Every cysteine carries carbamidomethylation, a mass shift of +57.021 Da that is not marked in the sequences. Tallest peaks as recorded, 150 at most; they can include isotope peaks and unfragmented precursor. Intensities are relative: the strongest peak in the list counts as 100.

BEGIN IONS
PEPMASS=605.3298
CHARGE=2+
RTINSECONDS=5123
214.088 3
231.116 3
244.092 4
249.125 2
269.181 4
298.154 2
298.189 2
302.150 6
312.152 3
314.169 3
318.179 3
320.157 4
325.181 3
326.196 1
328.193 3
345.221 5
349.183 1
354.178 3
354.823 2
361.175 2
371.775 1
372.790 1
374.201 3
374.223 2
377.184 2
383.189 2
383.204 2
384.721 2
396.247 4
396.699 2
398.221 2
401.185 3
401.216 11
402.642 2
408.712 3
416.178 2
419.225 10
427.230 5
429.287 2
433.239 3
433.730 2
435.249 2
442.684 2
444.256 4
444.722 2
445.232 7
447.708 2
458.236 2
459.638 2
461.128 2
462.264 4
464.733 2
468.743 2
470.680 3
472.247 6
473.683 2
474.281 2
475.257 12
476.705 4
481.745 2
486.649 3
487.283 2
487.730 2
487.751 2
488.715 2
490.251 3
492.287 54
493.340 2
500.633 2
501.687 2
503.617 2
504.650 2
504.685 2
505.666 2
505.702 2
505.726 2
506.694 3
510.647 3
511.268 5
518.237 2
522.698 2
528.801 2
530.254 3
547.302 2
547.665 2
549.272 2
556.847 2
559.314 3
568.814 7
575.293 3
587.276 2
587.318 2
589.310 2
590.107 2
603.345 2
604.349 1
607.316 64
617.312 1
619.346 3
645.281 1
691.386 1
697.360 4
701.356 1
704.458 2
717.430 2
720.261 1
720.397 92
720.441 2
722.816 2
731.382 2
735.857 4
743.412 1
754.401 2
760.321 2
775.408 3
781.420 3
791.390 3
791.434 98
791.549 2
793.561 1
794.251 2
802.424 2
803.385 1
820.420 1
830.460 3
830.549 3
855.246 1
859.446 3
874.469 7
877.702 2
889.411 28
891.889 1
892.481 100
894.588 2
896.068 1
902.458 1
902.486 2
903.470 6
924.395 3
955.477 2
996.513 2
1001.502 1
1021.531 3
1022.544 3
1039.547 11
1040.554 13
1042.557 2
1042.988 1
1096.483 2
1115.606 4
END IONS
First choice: GLFTAIDFGLR - 99%
Formula: C57H88N14O15
Calculated mass: 1208.6554 Da
Precursor mass error: -8.5 ppm
Share of listed intensity explained: 61%
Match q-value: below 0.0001
Organism: Bos taurus
Neutral mass: 1208.645 Da
Annotated peaks: [(318.18, "b(3)"), (320.16, "int FTA"), (328.19, "y(3)-NH3"), (345.22, "y(3)"), (401.22, "b(4)-H2O"), (419.23, "b(4)"), (433.24, "int LFTA"), (472.25, "b(5)-H2O"), (474.28, "y(4)-H2O"), (475.26, "y(4)-NH3"), (492.29, "y(4)"), (511.27, "y(9)-H2O++"), (589.31, "y(5)-H2O"), (603.35, "b(6)"), (604.35, "b(6) iso1"), (607.32, "y(5)"), (720.40, "y(6)"), (791.43, "y(7)"), (874.47, "y(8)-H2O"), (892.48, "y(8)"), (1021.53, "y(9)-H2O"), (1039.55, "y(9)"), (1040.55, "y(9) iso1")]

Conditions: Species sampled: Bos taurus. Sample details: strain: Holstein (donor dams); material: pooled embryos; setting: developed in vivo; time: blastocyst. The protease used was trypsin. Spectra from timsTOF Pro.